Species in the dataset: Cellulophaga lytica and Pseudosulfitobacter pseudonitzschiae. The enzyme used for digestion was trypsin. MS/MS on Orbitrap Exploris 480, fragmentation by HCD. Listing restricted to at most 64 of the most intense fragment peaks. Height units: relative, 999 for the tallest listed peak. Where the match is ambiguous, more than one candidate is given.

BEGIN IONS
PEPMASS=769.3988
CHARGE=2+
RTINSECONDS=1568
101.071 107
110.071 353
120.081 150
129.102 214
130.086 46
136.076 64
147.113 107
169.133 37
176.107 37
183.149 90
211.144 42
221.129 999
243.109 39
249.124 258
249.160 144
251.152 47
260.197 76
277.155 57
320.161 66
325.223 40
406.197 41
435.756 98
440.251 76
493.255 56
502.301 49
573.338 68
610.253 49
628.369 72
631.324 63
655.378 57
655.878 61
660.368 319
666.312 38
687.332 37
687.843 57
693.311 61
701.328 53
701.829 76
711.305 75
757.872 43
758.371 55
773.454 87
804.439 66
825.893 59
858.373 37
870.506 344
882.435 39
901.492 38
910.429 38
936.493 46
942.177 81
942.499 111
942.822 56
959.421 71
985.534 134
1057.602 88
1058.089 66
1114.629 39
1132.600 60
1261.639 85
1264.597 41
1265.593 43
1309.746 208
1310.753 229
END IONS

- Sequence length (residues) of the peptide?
  It contains 13 residues.

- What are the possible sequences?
  YIEFDKNPAAEIK
Confidence in the match: high, 99%

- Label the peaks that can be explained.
  Imm-F 120.081, y1-H2O 129.102, y1-NH3 130.086, Imm-Y 136.076, y1 147.113, a2 249.160, y2 260.197, b2 277.155, b3 406.197, y8(2+) 435.756, y6 628.369, y11(2+) 631.324, y8 870.506, a7 882.435, b7 910.429, y9 985.534, y10 1132.600, y11 1261.639

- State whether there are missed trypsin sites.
  1, after K6.